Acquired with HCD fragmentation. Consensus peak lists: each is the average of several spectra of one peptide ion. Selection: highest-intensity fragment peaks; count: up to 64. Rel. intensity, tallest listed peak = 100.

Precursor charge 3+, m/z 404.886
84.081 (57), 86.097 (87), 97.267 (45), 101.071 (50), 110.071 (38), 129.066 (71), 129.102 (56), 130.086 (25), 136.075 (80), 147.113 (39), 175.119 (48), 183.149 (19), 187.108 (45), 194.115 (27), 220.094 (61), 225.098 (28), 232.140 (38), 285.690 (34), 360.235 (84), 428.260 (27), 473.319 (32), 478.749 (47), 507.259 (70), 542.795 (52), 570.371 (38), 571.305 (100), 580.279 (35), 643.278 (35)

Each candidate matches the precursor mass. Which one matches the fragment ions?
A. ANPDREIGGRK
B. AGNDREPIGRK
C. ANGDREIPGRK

B fits best. Matched b and y ion counts: 3 for A, 10 for B and 7 for C.

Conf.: 0.99
Peak labels: 147.113 y(1) +K, 360.235 y(3) +GR, 473.319 y(4) +I, 570.371 y(5) +P, 285.690 y(5)^2+, 428.260 y(7)^2+ +RE, 542.795 y(9)^2+ +ND, 571.305 y(10)^2+ +G, 129.066 b(2) +AG, 643.278 b(6), 129.102 y(1)-H2O, 130.086 y(1)-NH3, 225.098 b(3)-H2O, 101.071 a(2), 84.081 imm(K-NH3), 86.097 imm(L/I)